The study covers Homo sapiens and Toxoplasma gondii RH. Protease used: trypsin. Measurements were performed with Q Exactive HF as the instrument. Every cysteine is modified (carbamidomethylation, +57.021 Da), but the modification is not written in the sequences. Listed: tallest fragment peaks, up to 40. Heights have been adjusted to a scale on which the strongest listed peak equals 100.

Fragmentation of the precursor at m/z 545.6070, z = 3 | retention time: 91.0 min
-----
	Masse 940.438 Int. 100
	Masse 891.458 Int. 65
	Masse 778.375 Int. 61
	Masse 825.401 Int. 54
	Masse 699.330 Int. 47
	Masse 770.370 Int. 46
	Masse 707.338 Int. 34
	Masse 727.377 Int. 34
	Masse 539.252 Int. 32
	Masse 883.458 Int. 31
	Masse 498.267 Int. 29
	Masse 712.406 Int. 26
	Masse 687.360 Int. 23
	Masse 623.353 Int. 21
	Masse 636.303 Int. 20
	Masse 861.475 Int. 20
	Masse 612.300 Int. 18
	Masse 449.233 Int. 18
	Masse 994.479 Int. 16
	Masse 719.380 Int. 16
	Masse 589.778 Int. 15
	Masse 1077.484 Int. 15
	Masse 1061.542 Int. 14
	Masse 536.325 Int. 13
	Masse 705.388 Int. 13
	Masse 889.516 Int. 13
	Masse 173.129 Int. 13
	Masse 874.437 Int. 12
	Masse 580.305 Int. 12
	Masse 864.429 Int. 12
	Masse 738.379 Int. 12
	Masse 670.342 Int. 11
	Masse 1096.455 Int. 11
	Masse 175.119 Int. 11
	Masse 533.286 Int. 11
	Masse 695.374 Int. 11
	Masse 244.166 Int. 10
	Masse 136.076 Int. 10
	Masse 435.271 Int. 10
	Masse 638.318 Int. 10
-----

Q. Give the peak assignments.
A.
y1 +R	175.119
y3 +FL	435.271
y4 +T	536.325
y5 +S	623.353
y6 +D	738.379
y7 +S	825.401
y8 +D	940.438
y9 +H	1077.484
y9^2	539.252
y10^2 +T	589.778
b6	695.374

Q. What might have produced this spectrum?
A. ETLLTHDSDSTFLR [99%]
Likely also present: SILAATSWDK [z=2] - y5 636.303, y6 707.338, y7 778.375, y8 891.458